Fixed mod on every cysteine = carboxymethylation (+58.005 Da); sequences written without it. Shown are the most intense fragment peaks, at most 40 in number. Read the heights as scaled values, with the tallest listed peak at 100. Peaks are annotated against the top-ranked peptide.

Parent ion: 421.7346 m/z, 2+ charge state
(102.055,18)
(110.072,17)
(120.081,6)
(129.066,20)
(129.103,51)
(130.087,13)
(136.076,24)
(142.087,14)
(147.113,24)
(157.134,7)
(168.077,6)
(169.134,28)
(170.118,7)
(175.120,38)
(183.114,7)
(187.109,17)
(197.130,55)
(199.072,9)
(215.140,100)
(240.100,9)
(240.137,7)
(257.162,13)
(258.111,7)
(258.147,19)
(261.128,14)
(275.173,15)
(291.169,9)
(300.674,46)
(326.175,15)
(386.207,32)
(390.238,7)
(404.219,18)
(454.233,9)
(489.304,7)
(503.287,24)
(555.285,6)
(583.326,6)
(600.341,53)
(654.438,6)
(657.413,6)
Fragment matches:
147.11  y1
275.17  y2
404.22  y3
503.29  y4
600.34  y5
300.67  y5++
129.10  y1-H2O
130.09  y1-NH3
257.16  y2-H2O
258.15  y2-NH3
386.21  y3-H2O
102.06  a1
215.14  a2
169.13  int PV-CO
197.13  int PV
240.10  int EQ-H2O
258.11  int EQ
326.18  int PVE
454.23  int PVEQ
What it could be: {"EIPVEQK": "secure, 99%"}
Modified residues: none
Elemental formula: C37H63N9O13
Precursor error: +0.1 ppm
Matched intensity: 70%
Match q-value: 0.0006
Organism: Mus musculus
Residues whose order the peaks leave open: E1-I2

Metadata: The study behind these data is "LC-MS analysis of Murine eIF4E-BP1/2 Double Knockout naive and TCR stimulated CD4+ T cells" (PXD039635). The sample was sourced from Mus musculus. Conditions of this sample: material: CD4+ T cells. Enzymatic digestion was performed using trypsin. The spectra were recorded on Orbitrap Fusion.